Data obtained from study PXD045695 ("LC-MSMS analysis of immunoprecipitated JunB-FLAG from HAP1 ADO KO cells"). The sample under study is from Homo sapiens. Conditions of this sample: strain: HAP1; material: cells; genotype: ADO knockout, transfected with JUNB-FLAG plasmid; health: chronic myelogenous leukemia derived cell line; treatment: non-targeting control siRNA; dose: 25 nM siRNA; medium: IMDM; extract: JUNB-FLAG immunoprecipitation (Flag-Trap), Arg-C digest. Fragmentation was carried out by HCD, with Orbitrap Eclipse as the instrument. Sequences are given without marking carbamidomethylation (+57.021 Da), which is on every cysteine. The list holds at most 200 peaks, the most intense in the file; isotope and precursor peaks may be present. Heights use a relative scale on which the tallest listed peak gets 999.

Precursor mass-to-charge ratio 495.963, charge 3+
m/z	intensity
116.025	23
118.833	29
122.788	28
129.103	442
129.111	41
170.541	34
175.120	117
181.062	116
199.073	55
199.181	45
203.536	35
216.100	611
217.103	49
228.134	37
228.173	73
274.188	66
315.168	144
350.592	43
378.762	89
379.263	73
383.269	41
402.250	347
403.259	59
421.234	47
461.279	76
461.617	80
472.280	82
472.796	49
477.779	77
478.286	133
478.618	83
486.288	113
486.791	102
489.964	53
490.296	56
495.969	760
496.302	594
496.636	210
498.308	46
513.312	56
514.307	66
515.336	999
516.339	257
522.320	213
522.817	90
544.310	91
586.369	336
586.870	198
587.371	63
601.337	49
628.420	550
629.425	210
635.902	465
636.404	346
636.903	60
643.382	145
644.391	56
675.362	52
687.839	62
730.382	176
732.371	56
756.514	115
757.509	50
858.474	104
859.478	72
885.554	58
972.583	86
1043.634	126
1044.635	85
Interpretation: SQVKASEKILQVR
Confidence: 99%
Mods: none | Formula: C64H116N20O20 | Matched intensity: 82% | Backbone bonds with an ion: 11 of 12 | Order not shown by the fragments: S1-Q2
Annotated peaks: 175.12: y1, 199.07: b2-NH3, 216.10: b2, 217.10: b2 isotope, 228.17: int VK, 274.19: y2, 315.17: b3, 378.76: y6++, 379.26: y6++ isotope, 402.25: y3, 421.23: b8-NH3++, 477.78: b9-NH3++, 478.29: y8-NH3++, 486.29: b9++, 486.79: b9++ isotope, 489.96: parent-H2O+++, 490.30: parent-NH3+++, 495.97: parent+++, 496.30: parent+++ isotope, 496.64: parent+++ 2nd isotope, 498.31: y4-NH3, 513.31: y9-H2O++, 514.31: b5, 515.34: y4, 516.34: y4 isotope, 522.32: y9++, 522.82: y9++ isotope, 586.37: y10++, 586.87: y10++ isotope, 587.37: y10++ 2nd isotope, 601.34: b6, 628.42: y5, 629.43: y5 isotope, 635.90: y11++, 636.40: y11++ isotope, 636.90: y11++ 2nd isotope, 730.38: b7, 756.51: y6, 858.47: b8, 859.48: b8 isotope, 885.55: y7, 972.58: y8, 1043.63: y9, 1044.64: y9 isotope